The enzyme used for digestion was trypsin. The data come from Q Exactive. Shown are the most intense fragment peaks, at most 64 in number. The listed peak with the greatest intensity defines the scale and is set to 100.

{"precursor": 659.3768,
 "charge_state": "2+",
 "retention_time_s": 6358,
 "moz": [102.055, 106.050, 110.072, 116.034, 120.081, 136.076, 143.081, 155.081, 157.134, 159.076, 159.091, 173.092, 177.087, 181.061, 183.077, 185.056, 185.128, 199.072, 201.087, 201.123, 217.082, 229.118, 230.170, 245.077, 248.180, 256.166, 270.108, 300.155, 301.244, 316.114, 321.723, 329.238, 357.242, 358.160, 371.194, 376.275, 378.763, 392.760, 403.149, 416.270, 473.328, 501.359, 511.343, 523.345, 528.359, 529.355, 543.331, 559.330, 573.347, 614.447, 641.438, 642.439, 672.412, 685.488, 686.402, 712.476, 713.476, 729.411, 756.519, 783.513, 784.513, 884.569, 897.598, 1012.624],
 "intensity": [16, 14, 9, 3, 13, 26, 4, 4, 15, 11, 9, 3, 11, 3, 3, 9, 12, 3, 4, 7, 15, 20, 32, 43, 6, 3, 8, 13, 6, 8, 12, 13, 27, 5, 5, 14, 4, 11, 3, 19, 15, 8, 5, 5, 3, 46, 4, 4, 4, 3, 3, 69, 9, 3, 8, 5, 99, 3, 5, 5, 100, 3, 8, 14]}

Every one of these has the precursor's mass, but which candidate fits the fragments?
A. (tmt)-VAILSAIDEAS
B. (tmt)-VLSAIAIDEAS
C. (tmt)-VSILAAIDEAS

(tmt)-VSILAAIDEAS, labeled C.

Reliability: very high
What each peak is: [(784.513, "b6"), (713.476, "b5"), (642.439, "b4"), (529.355, "b3"), (245.077, "int. DE"), (230.170, "tag ion"), (229.118, "int. ID"), (416.270, "b2"), (102.055, "E immonium"), (157.134, "int. LA-CO"), (217.082, "int. DE-CO"), (1012.624, "b8"), (106.050, "y1"), (300.155, "int. AID"), (329.238, "b1"), (185.128, "int. LA"), (177.087, "y2"), (159.076, "y2-H2O"), (897.598, "b7"), (501.359, "a3"), (316.114, "int. DEA"), (201.123, "int. SI"), (301.244, "a1"), (511.343, "b3-H2O"), (358.160, "int. IDE"), (371.194, "int. AAID"), (756.519, "a6"), (143.081, "int. AA"), (201.087, "int. EA"), (183.077, "int. EA-H2O"), (614.447, "a4"), (256.166, "int. LAA"), (173.092, "int. EA-CO"), (403.149, "y4-H2O")]